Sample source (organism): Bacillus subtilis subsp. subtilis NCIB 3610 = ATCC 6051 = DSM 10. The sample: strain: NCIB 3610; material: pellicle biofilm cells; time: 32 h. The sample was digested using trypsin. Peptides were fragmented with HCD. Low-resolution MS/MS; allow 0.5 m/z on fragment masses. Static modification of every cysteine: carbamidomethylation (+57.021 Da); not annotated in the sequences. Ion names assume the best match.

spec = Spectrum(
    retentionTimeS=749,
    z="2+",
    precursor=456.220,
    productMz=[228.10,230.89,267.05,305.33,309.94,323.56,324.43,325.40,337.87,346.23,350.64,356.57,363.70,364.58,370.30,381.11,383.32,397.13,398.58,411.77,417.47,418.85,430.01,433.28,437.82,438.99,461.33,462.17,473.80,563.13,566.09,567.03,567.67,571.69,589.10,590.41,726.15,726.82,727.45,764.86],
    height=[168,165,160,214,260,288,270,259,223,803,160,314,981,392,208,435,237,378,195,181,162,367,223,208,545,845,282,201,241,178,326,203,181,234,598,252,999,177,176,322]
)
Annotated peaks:
- 346.23: y4
- 461.33: y5
- 589.10: y6
- 726.15: y7
- 363.70: y7++
- 566.09: b5
Possible identities: {"GQHQDAGAK": "high"}
Share of listed intensity explained: 31%
Cleavages seen: 4 of 8
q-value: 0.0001
Source protein: Iron-sulfur cluster assembly protein SufB (sufB, O32162)
Protein positions: 322-330
Species: Bacillus subtilis